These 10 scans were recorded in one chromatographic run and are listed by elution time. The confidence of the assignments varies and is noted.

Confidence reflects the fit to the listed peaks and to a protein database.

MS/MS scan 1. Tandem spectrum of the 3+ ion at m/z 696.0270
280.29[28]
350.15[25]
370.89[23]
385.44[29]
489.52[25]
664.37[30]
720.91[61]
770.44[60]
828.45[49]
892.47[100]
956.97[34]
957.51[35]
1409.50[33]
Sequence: ATEEDVLEQKVPEATNRR isolated at M+1, probability 0.60
Measured neutral mass: 2085.059 Da (M+1 peak)
Marked peaks: 720.91 (y(12)++); 770.44 (y(13)++); 892.47 (y(15)++); 956.97 (y(16)++)

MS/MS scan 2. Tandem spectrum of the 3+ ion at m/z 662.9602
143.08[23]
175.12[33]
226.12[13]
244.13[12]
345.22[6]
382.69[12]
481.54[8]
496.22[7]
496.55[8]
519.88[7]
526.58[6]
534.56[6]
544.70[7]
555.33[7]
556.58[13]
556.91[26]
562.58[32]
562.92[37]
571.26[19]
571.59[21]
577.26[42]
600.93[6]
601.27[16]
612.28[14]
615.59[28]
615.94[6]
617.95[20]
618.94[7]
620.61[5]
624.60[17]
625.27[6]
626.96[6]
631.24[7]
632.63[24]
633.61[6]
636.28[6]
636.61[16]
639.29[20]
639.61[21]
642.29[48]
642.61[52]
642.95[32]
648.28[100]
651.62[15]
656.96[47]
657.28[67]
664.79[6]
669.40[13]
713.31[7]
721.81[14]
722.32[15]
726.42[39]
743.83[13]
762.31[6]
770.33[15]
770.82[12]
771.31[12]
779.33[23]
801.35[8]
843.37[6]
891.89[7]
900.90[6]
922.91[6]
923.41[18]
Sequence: AADKDNC[Carbamidomethyl]FATEGPNLVAR plus a calcium ion in place of two protons (+37.947 Da), site not determined, probability 0.40
Measured neutral mass: 1985.859 Da
Marked peaks: 175.12 (y(1)+); 345.22 (y(3)+); 669.40 (y(6)+); 726.42 (y(7)+); 743.83 (y(13)++); 801.35 (y(14)++); 577.26 (y(15)+++); 922.91 (y(16)++); 143.08 (b(2)+); 555.33 (y(5)-NH3+); 656.96 (precursor-H2O+++); 657.28 (precursor-NH3+++)

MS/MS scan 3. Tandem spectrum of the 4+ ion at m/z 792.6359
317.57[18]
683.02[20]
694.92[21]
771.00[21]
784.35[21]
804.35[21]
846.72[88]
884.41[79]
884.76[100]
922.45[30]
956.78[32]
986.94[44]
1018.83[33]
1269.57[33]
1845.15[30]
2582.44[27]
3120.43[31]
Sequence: ISTTLIGLEEHLNALDRAAGDGDC[Carbamidomethyl]GSTHSR isolated at M+1, probability 0.60
Measured neutral mass: 3166.514 Da (M+1 peak)
Marked peaks: 804.35 (y(7)+); 986.94 (y(19)++); 1269.57 (y(24)++); 846.72 (y(24)+++); 884.41 (y(25)+++)

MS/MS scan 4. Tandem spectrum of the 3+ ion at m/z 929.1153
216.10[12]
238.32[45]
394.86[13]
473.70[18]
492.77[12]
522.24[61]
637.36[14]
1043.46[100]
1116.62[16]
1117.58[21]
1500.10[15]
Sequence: IGRYNLTPSIFFC[Carbamidomethyl]ATPPDDGNLC[Carbamidomethyl]R isolated at M+1, probability 0.60
Measured neutral mass: 2784.324 Da (M+1 peak)
Marked peaks: 473.70 (y(8)++); 1043.46 (y(9)+); 522.24 (y(9)++); 492.77 (b(9)-H2O++)

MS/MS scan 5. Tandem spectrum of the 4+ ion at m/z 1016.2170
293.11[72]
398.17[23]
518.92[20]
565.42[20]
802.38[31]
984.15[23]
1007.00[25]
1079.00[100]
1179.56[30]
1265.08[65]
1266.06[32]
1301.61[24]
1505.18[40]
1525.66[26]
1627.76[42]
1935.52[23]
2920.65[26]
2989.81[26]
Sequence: SFYELNIGEYSGTAGDSLSGTFHPEVQWWASHQTMK isolated at M+1, probability 0.55
Measured neutral mass: 4060.839 Da (M+1 peak)
Marked peaks: 802.38 (y(7)+); 1627.76 (y(13)+); 1079.00 (y(18)++); 1265.08 (y(22)++); 398.17 (b(3)+); 1266.06 (b(24)++); 293.11 (YE internal)

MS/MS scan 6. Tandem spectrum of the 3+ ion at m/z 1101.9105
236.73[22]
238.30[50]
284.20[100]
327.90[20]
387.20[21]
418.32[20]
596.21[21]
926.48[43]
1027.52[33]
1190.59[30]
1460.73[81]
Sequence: AVLVSFQSGYLFIQTDKTIYTPGSTVFYR isolated at M+2, probability 0.50; or AVLVSFQ[Deamidated]SGYLFIQTDKTIYTPGSTVFYR isolated at M+1, probability 0.05; or AVLVSFQSGYLFIQ[Deamidated]TDKTIYTPGSTVFYR isolated at M+1, probability 0.05
Measured neutral mass: 3302.710 Da (M+2 peak)
Marked peaks, taking the likeliest candidate: 926.48 (y(8)+); 1027.52 (y(9)+); 1190.59 (y(10)+); 284.20 (b(3)+)

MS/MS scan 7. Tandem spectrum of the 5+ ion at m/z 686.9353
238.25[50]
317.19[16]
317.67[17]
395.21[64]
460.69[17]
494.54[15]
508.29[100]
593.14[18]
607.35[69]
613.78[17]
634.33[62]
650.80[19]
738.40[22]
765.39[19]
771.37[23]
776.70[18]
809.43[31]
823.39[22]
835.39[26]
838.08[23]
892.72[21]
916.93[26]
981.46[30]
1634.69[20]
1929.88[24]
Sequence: TDYDRYVMFHLIN[Deamidated]FKNGETFQAMVLYGR isolated at M+1, probability 0.40; or TDYDRYVMFHLINFKN[Deamidated]GETFQAMVLYGR isolated at M+1, probability 0.20
Measured neutral mass: 3429.640 Da (M+1 peak)
Marked peaks, taking the likeliest candidate: 395.21 (y(3)+); 508.29 (y(4)+); 607.35 (y(5)+); 738.40 (y(6)+); 809.43 (y(7)+); 835.39 (b(13)++)

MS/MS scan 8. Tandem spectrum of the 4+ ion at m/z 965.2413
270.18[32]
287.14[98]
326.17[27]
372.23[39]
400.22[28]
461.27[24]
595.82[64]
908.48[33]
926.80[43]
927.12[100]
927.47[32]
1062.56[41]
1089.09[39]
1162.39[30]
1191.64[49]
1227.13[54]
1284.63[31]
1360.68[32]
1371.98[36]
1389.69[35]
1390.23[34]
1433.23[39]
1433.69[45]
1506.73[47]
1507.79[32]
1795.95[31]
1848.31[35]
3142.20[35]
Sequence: TQGLLGQFFSPLDFEVFDLRPGSDPTKTDATMVVK isolated at M+1, probability 0.85
Measured neutral mass: 3856.936 Da (M+1 peak) | Stretches of unproven order: T1-G3, L5-F8, F9-S10, P11-L12, F14-E15, V16-D18, L19-D24, P25-T26, K27-K35
Marked peaks: 595.82 (y(11)++); 908.48 (y(17)++); 1089.09 (y(20)++); 1227.13 (y(22)++); 1284.63 (y(23)++); 1389.69 (y(25)++); 926.80 (y(25)+++); 1506.73 (y(27)++); 287.14 (b(3)+); 400.22 (b(4)+); 1433.23 (b(26)++)

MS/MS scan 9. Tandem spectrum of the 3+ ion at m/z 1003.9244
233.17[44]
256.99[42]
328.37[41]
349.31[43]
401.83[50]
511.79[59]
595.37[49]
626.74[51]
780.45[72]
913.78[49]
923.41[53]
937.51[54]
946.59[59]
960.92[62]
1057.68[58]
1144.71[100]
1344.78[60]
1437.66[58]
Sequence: LALRNPDKNVVFSPLSISAALTILSLGAK isolated at M+1, probability 0.30
Measured neutral mass: 3008.751 Da (M+1 peak)
Marked peaks: 1057.68 (y(11)+); 1144.71 (y(12)+); 780.45 (b(7)+); 511.79 (b(9)++)

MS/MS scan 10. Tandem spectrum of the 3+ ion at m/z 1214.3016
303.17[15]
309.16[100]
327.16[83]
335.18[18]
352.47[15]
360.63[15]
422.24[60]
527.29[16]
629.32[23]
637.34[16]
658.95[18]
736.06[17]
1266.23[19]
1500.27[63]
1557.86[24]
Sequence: SLPQTIPLLNFNRPFMLVITDNNGQSVFFMGK isolated at M+2, probability 0.60
Measured neutral mass: 3639.883 Da (M+2 peak)
Marked peaks: 335.18 (y(3)+); 629.32 (y(5)+); 1500.27 (y(26)++); 527.29 (b(5)+); 309.16 (PQT-H2O internal); 327.16 (PQT internal)

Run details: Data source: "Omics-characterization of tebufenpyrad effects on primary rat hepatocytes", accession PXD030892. The sample under study is from Rattus norvegicus. Cells lysed in IP lysis buffer; media proteins acetone-precipitated; urea denaturation, TCEP reduction, iodoacetamide alkylation, trypsin digestion, C18 tip desalting; LC-MS/MS on Q Exactive. Sample details: treatment: vehicle (DMSO); dose: 0 µM (1% DMSO); time: 24 h. The digest was prepared with trypsin. The data come from Q Exactive.